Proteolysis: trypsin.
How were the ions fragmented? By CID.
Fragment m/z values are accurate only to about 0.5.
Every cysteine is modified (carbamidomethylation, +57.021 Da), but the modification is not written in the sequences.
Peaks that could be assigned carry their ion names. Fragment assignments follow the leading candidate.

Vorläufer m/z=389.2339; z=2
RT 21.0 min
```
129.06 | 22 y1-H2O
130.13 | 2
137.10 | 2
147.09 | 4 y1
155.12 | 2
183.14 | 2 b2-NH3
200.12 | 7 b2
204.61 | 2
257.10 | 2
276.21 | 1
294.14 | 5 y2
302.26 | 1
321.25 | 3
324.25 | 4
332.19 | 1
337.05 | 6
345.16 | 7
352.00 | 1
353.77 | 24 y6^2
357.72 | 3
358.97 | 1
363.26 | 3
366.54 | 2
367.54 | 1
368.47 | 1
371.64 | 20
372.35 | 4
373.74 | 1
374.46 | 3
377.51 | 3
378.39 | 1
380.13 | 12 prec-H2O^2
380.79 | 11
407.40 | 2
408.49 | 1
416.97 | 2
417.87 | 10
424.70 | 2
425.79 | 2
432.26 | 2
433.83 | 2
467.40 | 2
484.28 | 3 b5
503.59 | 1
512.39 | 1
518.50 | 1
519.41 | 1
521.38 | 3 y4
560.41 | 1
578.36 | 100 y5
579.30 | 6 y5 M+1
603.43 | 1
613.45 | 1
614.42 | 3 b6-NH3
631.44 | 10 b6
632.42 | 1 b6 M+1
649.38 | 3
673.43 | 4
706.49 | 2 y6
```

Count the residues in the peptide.
7 residues in total.

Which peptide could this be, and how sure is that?
AKGNLFK (confidence 99%)

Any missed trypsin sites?
Missed sites: 1, after K2.